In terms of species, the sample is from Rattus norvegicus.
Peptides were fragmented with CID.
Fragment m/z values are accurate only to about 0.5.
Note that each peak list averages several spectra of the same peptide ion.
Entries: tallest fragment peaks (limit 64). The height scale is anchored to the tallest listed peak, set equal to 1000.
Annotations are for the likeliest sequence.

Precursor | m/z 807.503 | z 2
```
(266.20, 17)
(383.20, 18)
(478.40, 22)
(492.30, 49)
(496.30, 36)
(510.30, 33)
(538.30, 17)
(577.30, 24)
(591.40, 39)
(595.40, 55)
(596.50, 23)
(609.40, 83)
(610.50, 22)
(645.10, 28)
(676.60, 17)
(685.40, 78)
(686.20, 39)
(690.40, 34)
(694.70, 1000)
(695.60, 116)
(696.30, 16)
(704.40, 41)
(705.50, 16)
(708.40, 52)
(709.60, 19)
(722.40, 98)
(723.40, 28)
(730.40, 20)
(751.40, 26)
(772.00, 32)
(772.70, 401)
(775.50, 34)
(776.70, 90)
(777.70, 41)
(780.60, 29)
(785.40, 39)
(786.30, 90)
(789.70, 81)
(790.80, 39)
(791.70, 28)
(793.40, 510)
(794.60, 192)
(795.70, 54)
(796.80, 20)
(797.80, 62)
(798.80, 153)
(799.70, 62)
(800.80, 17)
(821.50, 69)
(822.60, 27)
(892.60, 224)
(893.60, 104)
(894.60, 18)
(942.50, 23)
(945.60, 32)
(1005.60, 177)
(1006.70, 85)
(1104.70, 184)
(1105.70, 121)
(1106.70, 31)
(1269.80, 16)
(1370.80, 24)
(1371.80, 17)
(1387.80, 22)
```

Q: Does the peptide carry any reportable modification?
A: No, none to report.

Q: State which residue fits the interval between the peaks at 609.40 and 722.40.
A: Subtraction gives 113.00, which matches the residue mass of leucine or isoleucine (L/I) (113.08).

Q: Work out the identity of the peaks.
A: [(696.30, "y6"), (793.40, "y7"), (892.60, "y8"), (1005.60, "y9"), (1104.70, "y10"), (1387.80, "y13"), (694.70, "y13^2"), (510.30, "b5"), (609.40, "b6"), (722.40, "b7"), (821.50, "b8"), (1269.80, "b12"), (775.50, "y7-H2O"), (492.30, "b5-H2O"), (591.40, "b6-H2O"), (704.40, "b7-H2O"), (798.80, "prec-H2O^2"), (610.50, "b6 M+1"), (705.50, "b7-H2O M+1"), (723.40, "b7 M+1"), (794.60, "y7 M+1"), (822.60, "b8 M+1"), (893.60, "y8 M+1"), (1006.70, "y9 M+1"), (1105.70, "y10 M+1")]

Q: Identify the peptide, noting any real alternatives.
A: ILPSVVLVPLHTTPK
Match confidence: very high

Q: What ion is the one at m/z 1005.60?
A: m/z: 1005.60 | Ion: y9 | Description: the last 9 residues (LVPLHTTPK), charge 1+